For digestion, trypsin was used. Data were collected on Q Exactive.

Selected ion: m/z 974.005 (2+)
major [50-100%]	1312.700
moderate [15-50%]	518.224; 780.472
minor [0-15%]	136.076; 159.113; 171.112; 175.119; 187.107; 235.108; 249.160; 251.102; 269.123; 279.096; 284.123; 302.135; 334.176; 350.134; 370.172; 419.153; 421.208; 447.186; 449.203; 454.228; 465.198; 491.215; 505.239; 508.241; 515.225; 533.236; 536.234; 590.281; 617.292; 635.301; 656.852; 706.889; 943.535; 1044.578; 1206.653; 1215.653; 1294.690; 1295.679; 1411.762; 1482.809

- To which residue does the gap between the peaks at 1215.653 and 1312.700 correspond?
  Gap 97.047: proline (P), residue mass 97.053.

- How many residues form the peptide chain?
  19 residues in total.

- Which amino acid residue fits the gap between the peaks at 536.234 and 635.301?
  Here the gap is 99.067, a match for valine (V) with its residue mass of 99.068.

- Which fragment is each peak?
  175.119 [y1 +R]; 780.472 [y8]; 943.535 [y9 +Y]; 1044.578 [y10 +T]; 1215.653 [y12 +GN]; 1312.700 [y13 +P]; 656.852 [y13^2]; 1411.762 [y14 +V]; 1482.809 [y15 +A]; 187.107 [b2 +SV]; 302.135 [b3 +D]; 465.198 [b4 +Y]; 536.234 [b5 +A]; 635.301 [b6 +V]; 1294.690 [y13-18]; 1295.679 [y13-17]; 284.123 [b3-18]; 447.186 [b4-18]; 518.224 [b5-18]; 617.292 [b6-18]; 159.113 [a2]; 508.241 [a5]; 171.112 [internal AV]; 235.108 [internal YA]; 251.102 [internal DY-28]; 269.123 [internal PGN]; 279.096 [internal DY]; 334.176 [internal YAV]; 350.134 [internal DYA]; 370.172 [internal PGNT]; 449.203 [internal VDYA]; 533.236 [internal PGNTY]; 136.076 [imm Y]

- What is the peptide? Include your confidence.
  SVDYAVPGNTYPGPVAAIR (prob. 99%)

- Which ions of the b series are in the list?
  b2, b3, b4, b5 and b6.